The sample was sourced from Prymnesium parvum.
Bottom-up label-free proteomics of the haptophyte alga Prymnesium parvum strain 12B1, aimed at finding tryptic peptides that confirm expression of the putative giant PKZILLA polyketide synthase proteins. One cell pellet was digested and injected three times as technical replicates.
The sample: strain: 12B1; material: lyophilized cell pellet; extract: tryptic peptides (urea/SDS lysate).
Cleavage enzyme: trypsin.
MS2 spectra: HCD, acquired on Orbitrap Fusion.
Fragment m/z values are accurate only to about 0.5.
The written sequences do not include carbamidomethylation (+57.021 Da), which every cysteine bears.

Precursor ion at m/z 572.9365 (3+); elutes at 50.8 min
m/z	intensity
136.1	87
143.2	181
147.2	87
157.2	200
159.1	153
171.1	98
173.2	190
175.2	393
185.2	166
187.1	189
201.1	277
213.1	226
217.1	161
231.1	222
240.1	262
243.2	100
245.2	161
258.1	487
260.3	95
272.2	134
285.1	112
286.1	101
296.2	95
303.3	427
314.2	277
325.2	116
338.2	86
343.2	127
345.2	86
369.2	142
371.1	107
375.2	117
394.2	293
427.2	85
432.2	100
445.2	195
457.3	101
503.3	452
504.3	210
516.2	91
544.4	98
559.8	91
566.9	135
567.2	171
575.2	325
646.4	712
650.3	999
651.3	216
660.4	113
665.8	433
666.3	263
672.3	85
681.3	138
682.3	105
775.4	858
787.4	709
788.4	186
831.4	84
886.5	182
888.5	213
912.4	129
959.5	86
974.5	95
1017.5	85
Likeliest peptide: EEKPDTMVHFAEQR
How sure: 0.98
Lower-ranked matches: none
Chemical formula: C73H113N21O25S; Cleavages seen: 10 of 13; Precursor neutral mass: 1715.788 Da; Residues whose order the peaks leave open: E1-K3, P4-D5
Matched peaks:
m/z 157.2: y1-H2O
m/z 175.2: y1
m/z 231.1: a2
m/z 303.3: y2
m/z 369.2: b3-H2O
m/z 432.2: y3
m/z 503.3: y4
m/z 559.8: y9 2+
m/z 567.2: precursor-H2O 3+
m/z 650.3: y5
m/z 651.3: y5 13C
m/z 665.8: y11 2+
m/z 672.3: a6
m/z 787.4: y6
m/z 788.4: y6 13C
m/z 831.4: b7
m/z 886.5: y7
m/z 912.4: b8-H2O
m/z 1017.5: y8